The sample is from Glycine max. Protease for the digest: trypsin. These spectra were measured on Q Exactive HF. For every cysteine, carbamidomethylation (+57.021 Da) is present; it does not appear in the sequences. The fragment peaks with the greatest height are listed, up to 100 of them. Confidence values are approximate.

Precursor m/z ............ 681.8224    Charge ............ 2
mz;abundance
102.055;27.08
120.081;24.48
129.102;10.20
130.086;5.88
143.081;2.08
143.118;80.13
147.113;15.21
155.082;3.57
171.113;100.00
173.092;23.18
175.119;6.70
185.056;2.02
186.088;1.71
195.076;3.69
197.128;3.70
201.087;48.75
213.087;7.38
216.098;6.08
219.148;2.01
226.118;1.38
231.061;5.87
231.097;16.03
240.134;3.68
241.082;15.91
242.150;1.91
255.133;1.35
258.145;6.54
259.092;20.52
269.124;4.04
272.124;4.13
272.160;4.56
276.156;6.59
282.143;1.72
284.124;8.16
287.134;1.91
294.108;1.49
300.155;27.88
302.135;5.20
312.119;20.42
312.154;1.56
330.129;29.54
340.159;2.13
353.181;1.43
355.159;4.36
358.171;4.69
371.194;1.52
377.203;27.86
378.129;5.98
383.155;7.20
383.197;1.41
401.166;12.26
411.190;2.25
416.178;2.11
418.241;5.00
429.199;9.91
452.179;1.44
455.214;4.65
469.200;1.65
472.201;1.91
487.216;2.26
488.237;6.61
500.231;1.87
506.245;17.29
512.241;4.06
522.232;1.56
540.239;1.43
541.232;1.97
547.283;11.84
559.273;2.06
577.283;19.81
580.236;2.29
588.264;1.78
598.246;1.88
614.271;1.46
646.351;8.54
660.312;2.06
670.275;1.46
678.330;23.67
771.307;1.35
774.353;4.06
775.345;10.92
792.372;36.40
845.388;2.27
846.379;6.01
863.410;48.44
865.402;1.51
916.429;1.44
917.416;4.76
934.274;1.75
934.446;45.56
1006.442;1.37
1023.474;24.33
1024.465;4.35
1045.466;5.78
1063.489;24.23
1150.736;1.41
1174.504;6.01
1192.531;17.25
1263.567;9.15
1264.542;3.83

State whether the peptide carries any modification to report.
No reportable modification.

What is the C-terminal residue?
It is lysine (K).

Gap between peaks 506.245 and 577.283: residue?
Observed 71.038, residue mass 71.037, matched to alanine (A).

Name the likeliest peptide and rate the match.
VAEEAANTAETEK
Certainty: confident

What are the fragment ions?
102.055 immonium E
129.102 y1-H2O
130.086 y1-NH3
143.081 int(AA)
143.118 a2
147.113 y1
155.082 int(TA-H2O)
171.113 b2
173.092 int(TA)
186.088 int(AN)
201.087 int(AE)
213.087 int(ET-H2O)
216.098 int(NT)
231.097 int(ET)
241.082 int(EE-H2O)
258.145 y2-H2O
259.092 int(EE)
269.124 int(ANT-H2O)
272.124 int(EAA)
272.160 a3
276.156 y2
282.143 b3-H2O
284.124 int(TAE-H2O)
287.134 int(ANT)
300.155 b3
302.135 int(TAE)
312.119 int(AEE-H2O)
330.129 int(AEE)
358.171 int(AANT)
377.203 y3
401.166 int(AEEA)
411.190 b4-H2O
416.178 int(NTAE)
429.199 b4
488.237 y4-H2O
500.231 b5
506.245 y4
559.273 y5-H2O
577.283 y5
678.330 y6
775.345 y7-NH3
792.372 y7
846.379 y8-NH3
863.410 y8
916.429 y9-H2O
917.416 y9-NH3
934.446 y9
1063.489 y10
1192.531 y11
1263.567 y12

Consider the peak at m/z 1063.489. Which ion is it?
m/z 1063.489 is identified as y10, representing the last 10 residues (EAANTAETEK), charge 1+.